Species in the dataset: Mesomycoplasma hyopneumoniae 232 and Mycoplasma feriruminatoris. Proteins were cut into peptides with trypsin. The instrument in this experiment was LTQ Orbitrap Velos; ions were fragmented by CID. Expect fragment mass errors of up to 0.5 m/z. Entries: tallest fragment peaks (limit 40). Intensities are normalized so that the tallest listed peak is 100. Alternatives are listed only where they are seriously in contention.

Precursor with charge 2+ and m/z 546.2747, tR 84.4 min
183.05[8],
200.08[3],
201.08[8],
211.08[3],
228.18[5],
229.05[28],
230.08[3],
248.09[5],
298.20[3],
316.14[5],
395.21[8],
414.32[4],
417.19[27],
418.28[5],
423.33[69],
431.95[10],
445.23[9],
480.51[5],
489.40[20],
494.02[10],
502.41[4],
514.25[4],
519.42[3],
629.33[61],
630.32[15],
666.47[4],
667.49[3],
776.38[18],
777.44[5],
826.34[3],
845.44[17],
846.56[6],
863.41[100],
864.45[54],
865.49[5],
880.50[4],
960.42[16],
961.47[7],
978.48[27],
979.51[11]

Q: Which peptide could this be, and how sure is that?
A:
#1 IDSFSFFTK - 99%

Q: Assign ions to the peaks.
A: 248.09 y2+; 395.21 y3+; 629.33 y5+; 776.38 y6+; 863.41 y7+; 978.48 y8+; 229.05 b2+; 316.14 b3+; 845.44 y7-H2O+; 423.33 y7-H2O++; 960.42 y8-H2O+; 211.08 b2-H2O+; 298.20 b3-H2O+; 445.23 b4-H2O+; 826.34 b7-H2O+; 201.08 a2+; 630.32 y5+ 13C; 777.44 y6+ 13C; 846.56 y7-H2O+ 13C; 864.45 y7+ 13C; 979.51 y8+ 13C

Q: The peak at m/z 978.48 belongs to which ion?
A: You are looking at y8+ at m/z 978.48, which corresponds to the last 8 residues (DSFSFFTK), charge 1+.